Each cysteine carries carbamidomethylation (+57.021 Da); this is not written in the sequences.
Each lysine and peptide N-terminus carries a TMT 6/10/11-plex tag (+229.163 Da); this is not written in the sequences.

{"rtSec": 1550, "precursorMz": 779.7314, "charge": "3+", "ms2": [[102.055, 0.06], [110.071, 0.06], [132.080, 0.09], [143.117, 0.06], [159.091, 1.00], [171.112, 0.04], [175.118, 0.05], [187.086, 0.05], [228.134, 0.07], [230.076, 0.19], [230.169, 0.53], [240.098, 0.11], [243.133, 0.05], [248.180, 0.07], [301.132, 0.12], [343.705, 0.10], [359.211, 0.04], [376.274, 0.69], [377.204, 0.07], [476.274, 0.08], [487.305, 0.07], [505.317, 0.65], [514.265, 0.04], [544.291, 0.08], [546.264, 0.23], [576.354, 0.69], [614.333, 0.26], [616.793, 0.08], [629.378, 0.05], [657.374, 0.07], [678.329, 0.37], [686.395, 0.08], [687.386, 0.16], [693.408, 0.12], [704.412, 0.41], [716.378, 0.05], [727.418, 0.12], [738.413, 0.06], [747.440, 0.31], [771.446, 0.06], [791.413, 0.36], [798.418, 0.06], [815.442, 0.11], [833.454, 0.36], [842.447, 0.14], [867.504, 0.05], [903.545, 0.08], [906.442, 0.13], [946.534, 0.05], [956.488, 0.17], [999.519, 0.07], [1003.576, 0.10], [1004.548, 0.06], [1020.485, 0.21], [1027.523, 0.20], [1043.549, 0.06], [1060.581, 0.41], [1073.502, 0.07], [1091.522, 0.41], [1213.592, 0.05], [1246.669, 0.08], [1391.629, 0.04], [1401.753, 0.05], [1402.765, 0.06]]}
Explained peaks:
  102.055 imm(E)
  143.117 int GL-CO
  159.091 imm(W)
  171.112 int GL
  228.134 int GGL
  230.076 int N(deam)N
  230.169 tag ion
  243.133 int LE
  343.705 y4-H2O++
  376.274 y1
  377.204 b1
  476.274 b2
  487.305 y2-H2O
  505.317 y2
  576.354 y3
  614.333 b4-CH4SO
  678.329 b4
  686.395 y4-H2O
  687.386 y4-NH3
  704.412 y4
  716.378 y11++
  727.418 b5-CH4SO
  791.413 b5
  815.442 y5-H2O
  833.454 y5
  842.447 b6-CH4SO
  906.442 b6
  946.534 y6
  956.488 b7-CH4SO
  1020.485 b7
  1027.523 b8-CH4SO
  1043.549 y8-NH3
  1060.581 y8
  1073.502 b8-H2O
  1091.522 b8
  1246.669 y9
  1391.629 b11
Plausible peptides:
* M(ox)VSDIN(deam)NAWGGLEQAEK: near certain, 98%
PTMs: oxidation on M1 and deamidation on N6
Calculated monoisotopic mass: 2336.1724 Da
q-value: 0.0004
Protein match: Alpha-actinin-1 (ACTN1, P05094)
Protein positions: 361-377
Neutral mass: 2336.172 Da

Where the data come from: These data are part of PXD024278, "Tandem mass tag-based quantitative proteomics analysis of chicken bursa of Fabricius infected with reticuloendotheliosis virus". The analysed material came from Gallus gallus. Sample details: strain: specific-pathogen-free chicken; material: bursa of Fabricius; fraction: 5. Digestion protease: trypsin. Peptides were fragmented with HCD and the spectra were recorded on Q Exactive Plus.